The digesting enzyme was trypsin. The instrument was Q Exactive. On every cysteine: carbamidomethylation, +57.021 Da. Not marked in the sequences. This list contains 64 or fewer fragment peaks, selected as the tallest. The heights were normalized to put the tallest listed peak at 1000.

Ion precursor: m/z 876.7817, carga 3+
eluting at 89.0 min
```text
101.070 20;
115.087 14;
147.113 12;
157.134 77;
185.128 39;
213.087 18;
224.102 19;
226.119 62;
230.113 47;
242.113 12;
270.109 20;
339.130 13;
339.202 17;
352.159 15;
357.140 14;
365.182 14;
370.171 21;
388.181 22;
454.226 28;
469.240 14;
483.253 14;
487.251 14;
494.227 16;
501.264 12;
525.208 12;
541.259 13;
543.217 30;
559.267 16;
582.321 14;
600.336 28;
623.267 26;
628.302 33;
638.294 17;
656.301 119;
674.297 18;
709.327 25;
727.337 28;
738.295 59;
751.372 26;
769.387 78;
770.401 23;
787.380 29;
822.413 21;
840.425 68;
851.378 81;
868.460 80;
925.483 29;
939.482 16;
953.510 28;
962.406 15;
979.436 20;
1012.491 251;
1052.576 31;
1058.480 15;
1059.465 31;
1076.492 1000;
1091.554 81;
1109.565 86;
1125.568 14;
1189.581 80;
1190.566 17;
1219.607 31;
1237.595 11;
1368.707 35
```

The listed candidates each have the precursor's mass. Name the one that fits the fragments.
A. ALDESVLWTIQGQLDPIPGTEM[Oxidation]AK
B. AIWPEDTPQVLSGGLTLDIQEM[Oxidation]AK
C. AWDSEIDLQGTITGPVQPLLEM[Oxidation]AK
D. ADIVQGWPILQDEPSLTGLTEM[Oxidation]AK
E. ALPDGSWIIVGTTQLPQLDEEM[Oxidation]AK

E fits best.

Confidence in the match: 99%
Marked peaks: 147.113: y1, 365.182: y3, 494.227: y4, 623.267: y5, 738.295: y6, 851.378: y7, 979.436: y8, 1076.492: y9, 1189.581: y10, 185.128: b2, 454.226: b5, 541.259: b6, 727.337: b7, 840.425: b8, 953.510: b9, 1052.576: b10, 559.267: y5-CH4SO, 674.297: y6-CH4SO, 787.380: y7-CH4SO, 962.406: y8-NH3, 1012.491: y9-CH4SO, 1058.480: y9-H2O, 1059.465: y9-NH3, 1125.568: y10-CH4SO, 709.327: b7-H2O, 822.413: b8-H2O, 157.134: a2, 213.087: int. PD, 226.119: int. PQ, 230.113: int. TQ, 270.109: int. PDG, 339.202: int. QLP, 357.140: int. PDGS, 388.181: int. GTTQ, 543.217: int. PDGSW, 656.301: int. PDGSWI, 101.070: immonium Q